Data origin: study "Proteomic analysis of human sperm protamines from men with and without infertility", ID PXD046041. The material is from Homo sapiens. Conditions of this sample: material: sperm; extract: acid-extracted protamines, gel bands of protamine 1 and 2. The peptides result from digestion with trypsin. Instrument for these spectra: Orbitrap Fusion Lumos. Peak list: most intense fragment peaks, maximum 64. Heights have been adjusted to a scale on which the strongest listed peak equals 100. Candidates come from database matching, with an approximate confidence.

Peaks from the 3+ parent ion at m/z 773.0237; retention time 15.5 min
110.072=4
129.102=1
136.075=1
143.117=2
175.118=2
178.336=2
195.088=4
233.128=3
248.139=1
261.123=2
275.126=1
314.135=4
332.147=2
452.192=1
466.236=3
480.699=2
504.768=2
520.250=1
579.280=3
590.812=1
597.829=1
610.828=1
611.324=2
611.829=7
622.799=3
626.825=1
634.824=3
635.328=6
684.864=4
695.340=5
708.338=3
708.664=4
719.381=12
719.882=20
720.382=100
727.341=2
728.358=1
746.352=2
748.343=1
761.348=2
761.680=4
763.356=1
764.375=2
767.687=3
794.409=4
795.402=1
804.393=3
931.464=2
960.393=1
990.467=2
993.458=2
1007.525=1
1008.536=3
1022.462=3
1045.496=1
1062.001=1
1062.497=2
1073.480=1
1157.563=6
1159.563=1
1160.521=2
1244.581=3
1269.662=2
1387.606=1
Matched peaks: 110.07 (imm. H); 136.08 (imm. Y); 175.12 (y1); 195.09 (b2); 314.14 (b3-H2O); 332.15 (b3); 452.19 (b8²⁺); 466.24 (y7²⁺); 480.70 (b9²⁺); 579.28 (y9²⁺); 622.80 (y10²⁺); 695.34 (y5); 763.36 (y13-NH3²⁺); 794.41 (y6); 931.46 (y7); 960.39 (b9); 993.46 (y17²⁺); 1062.00 (y18²⁺); 1062.50 (y18²⁺ M+1); 1073.48 (b10); 1157.56 (y9); 1160.52 (b11); 1244.58 (y10)
Candidate: GHHGQEEQGLSPEHVEVYER [near certain]
PTMs: none
Molecular formula: C98H145N31O35
Theoretical neutral mass: 2316.0519 Da
Error: -1.1 ppm
Intensity explained: 21%
Source protein: Protamine-2 (PRM2, P04554)
Residues: 27-46
Taxon: Homo sapiens
Neutral mass: 2316.049 Da
Termini: one end was not made by the enzyme
Order not fixed by the main ion series: G1-H2, G4-Q8, P12-E13, E16-E19